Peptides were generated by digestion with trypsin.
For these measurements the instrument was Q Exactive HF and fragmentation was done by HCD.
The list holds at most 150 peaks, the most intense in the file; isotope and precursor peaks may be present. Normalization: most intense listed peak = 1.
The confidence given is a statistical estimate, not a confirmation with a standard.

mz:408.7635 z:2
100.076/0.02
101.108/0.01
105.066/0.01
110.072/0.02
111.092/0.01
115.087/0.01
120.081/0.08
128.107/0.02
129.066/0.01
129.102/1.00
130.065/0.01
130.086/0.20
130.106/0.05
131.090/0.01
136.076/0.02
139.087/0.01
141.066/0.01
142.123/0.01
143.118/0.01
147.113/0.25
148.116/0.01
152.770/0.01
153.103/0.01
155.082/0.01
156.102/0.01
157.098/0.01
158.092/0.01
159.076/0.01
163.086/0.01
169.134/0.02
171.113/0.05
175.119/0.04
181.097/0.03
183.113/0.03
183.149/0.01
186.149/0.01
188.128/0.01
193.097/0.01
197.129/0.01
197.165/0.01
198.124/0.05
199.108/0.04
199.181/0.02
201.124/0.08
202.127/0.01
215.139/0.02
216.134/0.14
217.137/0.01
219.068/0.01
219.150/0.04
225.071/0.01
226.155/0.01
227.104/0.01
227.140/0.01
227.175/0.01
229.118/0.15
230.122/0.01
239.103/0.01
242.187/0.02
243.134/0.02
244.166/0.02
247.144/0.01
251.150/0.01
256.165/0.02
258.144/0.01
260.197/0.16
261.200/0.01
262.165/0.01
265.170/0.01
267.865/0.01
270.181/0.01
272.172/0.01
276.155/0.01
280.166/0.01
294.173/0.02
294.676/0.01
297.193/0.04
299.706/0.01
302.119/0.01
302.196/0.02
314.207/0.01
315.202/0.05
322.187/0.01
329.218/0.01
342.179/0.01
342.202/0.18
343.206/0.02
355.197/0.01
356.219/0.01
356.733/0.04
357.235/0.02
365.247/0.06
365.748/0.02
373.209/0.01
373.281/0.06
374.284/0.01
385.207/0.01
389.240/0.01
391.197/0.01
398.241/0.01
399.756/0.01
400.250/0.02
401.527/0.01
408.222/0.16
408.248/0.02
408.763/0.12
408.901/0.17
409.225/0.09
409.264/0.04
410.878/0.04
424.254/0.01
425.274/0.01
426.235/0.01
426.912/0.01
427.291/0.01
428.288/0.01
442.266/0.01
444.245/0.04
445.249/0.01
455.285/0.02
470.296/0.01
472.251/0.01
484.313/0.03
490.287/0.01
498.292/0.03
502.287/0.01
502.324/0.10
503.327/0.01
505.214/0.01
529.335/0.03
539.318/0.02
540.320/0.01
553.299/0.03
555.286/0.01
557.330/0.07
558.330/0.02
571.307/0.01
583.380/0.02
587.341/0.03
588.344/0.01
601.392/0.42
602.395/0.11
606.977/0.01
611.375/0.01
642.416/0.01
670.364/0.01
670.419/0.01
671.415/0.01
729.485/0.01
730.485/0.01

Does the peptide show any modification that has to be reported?
No, nothing to report.

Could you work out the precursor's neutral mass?
It is 815.512 Da, since (m/z − 1.00728) × 2 gives that value.

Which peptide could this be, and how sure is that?
#1 SKVEIIK (confidence 99%)

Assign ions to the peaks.
129.102 [y1-H2O], 601.392 [y5], 147.113 [y1], 130.086 [y1-NH3], 342.202 [VEI internal], 260.197 [y2], 229.118 [VE internal], 216.134 [b2], 408.763 [precursor 2+], 602.395 [y5 isotope], 502.324 [y4], 201.124 [VE-CO internal], 557.330 [b5], 373.281 [y3], 365.247 [y6 2+], 198.124 [b2-H2O], 315.202 [b3], 130.106 [y1-H2O isotope], 444.245 [b4], 356.733 [y6-NH3 2+], 409.264 [precursor 2+ isotope], 297.193 [b3-H2O], 199.108 [b2-NH3], 529.335 [a5], 484.313 [y4-H2O], 243.134 [EI internal], 242.187 [y2-H2O], 455.285 [VEII internal], 343.206 [VEI internal isotope], 199.181 [II-CO internal], 558.330 [b5 isotope], 539.318 [b5-H2O], 215.139 [EI-CO internal], 365.748 [y6 2+ isotope], 400.250 [precursor-NH3 2+], 357.235 [y6-NH3 2+ isotope], 583.380 [y5-H2O], 503.327 [y4 isotope], 374.284 [y3 isotope], 470.296 [KVEI internal], 729.485 [y6], 261.200 [y2 isotope], 356.219 [EII internal], 426.235 [b4-H2O], 230.122 [VE internal isotope], 101.108 [imm K], 670.419 [b6], 227.175 [II internal], 148.116 [y1 isotope], 642.416 [a6], 445.249 [b4 isotope], 131.090 [y1-NH3 isotope], 217.137 [b2 isotope], 202.127 [VE-CO internal isotope], 540.320 [b5-H2O isotope], 730.485 [y6 isotope], 399.756 [precursor-H2O 2+]